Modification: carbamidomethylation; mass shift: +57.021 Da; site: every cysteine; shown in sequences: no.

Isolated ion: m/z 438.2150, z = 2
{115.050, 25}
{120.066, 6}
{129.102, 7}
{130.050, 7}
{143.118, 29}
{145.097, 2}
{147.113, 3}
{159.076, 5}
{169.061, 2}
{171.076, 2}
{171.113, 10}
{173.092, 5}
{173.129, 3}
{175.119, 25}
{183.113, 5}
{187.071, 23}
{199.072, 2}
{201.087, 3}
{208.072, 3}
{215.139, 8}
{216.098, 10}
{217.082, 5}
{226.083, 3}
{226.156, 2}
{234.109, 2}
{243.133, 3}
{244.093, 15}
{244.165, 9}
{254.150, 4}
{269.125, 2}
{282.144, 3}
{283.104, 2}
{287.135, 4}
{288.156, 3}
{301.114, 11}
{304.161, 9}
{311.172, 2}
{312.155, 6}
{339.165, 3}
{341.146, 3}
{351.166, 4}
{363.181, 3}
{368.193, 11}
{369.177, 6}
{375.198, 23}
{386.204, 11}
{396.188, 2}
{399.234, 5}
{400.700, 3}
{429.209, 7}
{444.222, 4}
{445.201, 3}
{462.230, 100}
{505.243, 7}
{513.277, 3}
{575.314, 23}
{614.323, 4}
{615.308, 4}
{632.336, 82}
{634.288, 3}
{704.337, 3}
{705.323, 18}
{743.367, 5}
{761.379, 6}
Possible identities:
1) GGEGLSAER - high
Mods: none | Precursor error: +1.1 ppm | Share of listed intensity explained: 73% | Backbone bonds with an ion: 7 of 8 | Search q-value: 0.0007 | Protein match: Histone acetyltransferase SAGA, TRRAP/TRA1 component, PI-3 kinase superfamily (A0A0F7SLU9) | Position in protein: 3957-3965 | Neutral mass: 874.415 Da | Order taken from the database: none
Assigned peaks:
mz,ion
175.119,y1
304.161,y2
375.198,y3
462.230,y4
575.314,y5
632.336,y6
761.379,y7
115.050,b2
244.093,b3
301.114,b4
287.135,y2-NH3
444.222,y4-H2O
445.201,y4-NH3
614.323,y6-H2O
615.308,y6-NH3
743.367,y7-H2O
400.700,y8-H2O^2
226.083,b3-H2O
283.104,b4-H2O
396.188,b5-H2O
216.098,a3
429.209,prec-H2O^2
143.118,int(GL-CO)
159.076,int(SA)
169.061,int(GE-H2O)
171.113,int(GL)
173.092,int(AE-CO)
187.071,int(GE)
201.087,int(AE)

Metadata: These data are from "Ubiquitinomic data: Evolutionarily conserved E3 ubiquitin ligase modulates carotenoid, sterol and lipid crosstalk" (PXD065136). Taxonomy: Phaffia rhodozyma. Proteins were proteolysed with trypsin. Instrument used: Q Exactive HF-X. Fragmentation used: HCD.